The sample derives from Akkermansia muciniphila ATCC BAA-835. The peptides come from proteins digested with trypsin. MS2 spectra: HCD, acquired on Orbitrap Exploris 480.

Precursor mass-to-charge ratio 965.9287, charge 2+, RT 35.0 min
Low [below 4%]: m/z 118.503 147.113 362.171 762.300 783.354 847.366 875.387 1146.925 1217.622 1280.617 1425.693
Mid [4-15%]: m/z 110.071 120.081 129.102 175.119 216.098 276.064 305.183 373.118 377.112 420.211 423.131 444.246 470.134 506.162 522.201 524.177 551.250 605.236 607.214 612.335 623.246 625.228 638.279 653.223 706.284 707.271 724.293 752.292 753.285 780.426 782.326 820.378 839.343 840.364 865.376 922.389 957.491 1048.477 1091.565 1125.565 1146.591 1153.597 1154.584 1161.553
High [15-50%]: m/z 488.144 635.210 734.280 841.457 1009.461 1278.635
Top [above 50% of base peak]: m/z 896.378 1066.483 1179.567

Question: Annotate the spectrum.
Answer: 120.08 [imm(F)]; 129.10 [y1-H2O]; 147.11 [y1]; 276.06 [internal GCD]; 305.18 [y3]; 362.17 [internal DFV]; 373.12 [b4-H2O]; 377.11 [internal TGCD]; 420.21 [y4]; 423.13 [internal GCDF]; 488.14 [b5-H2O]; 551.25 [y5]; 625.23 [a6]; 635.21 [b6-H2O]; 638.28 [y6]; 653.22 [b6]; 724.29 [a7]; 734.28 [b7-H2O]; 752.29 [b7]; 847.37 [b8-H2O]; 865.38 [b8]; 896.38 [y10]; 922.39 [b9]; 1009.46 [y11]; 1048.48 [y12-H2O]; 1066.48 [y12]; 1161.55 [y13-H2O]; 1179.57 [y13]; 1278.64 [y14]; 1425.69 [y15]

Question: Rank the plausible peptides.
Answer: ETGCDFVIGLGGGSSMDSAK (confidence 0.99)
Apparently also in the isolation window: ALRVESANPSQPLALTEVEAYGPEDVEDTPAPAPAEK, 4+, precursor 966.23. Ions: 444.25 [y4]; 612.34 [y6]; 780.43 [y8]; 841.46 [b8]; 1153.60 [b11]